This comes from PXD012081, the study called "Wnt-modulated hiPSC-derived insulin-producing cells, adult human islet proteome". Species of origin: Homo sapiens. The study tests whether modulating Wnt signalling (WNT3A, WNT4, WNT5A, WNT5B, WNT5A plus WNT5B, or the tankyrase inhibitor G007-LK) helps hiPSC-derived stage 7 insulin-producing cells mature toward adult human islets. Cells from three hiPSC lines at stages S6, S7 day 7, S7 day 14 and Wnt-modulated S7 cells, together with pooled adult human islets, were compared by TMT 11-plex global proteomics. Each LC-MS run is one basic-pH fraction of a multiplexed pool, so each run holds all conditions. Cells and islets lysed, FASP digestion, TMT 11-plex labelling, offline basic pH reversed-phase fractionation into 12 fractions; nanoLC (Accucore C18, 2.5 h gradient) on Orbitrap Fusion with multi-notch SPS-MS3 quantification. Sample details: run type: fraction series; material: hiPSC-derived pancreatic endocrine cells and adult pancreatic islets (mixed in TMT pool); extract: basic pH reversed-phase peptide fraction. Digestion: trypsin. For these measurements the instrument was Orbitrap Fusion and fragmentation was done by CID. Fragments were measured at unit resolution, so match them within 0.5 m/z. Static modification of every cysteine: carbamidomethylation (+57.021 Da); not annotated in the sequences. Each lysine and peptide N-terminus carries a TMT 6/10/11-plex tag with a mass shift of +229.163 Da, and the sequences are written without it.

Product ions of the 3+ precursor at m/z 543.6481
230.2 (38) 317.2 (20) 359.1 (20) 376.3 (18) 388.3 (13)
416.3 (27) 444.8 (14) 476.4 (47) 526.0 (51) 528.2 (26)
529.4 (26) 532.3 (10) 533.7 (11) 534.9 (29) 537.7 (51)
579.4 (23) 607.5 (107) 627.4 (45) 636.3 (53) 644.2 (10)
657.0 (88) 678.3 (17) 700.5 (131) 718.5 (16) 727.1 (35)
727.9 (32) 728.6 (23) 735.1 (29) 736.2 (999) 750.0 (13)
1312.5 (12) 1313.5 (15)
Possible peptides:
  GTGIAAQTAGIAAAAR (good)
Formula: C66[13C]4H122N21[15N]O22; Theoretical neutral mass: 1627.9209 Da; Intensity explained: 16%; Bond coverage: 2 of 15; Neutral mass: 1627.922 Da
Annotation:
y5++	230.2
y3	317.2
prec-H2O+++	537.7
b13++	657.0
y8 or b6	700.5